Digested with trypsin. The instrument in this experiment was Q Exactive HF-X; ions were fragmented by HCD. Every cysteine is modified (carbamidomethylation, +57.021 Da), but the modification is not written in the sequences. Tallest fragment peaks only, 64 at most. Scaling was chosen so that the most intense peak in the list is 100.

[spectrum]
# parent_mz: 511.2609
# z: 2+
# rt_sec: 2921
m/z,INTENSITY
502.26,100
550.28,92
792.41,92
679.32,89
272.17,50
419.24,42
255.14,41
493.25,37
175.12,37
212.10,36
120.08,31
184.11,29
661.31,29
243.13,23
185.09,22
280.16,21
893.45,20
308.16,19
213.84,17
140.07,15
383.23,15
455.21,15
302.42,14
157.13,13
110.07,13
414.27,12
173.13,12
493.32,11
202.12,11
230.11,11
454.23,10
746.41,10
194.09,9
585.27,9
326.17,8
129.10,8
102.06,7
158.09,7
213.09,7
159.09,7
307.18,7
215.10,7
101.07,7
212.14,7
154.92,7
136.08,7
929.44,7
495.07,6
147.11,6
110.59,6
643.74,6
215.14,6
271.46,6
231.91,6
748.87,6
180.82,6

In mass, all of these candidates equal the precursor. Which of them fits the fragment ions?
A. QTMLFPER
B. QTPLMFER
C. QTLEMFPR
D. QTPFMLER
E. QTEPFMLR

C fits best. Number of matched b and y ions: 4 for A, 4 for B, 8 for C, 4 for D and 5 for E.

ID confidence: 0.99
Peak identities: [(175.12, "y1"), (272.17, "y2"), (419.24, "y3"), (550.28, "y4"), (679.32, "y5"), (792.41, "y6"), (893.45, "y7"), (230.11, "b2"), (158.09, "y1-NH3"), (255.14, "y2-NH3"), (661.31, "y5-H2O"), (212.10, "b2-H2O"), (213.09, "b2-NH3"), (326.17, "b3-NH3"), (454.23, "b4-H2O"), (455.21, "b4-NH3"), (585.27, "b5-H2O"), (101.07, "a1"), (202.12, "a2"), (502.26, "precursor-H2O++"), (215.14, "int. TL"), (243.13, "int. LE"), (102.06, "imm(E)"), (120.08, "imm(F)")]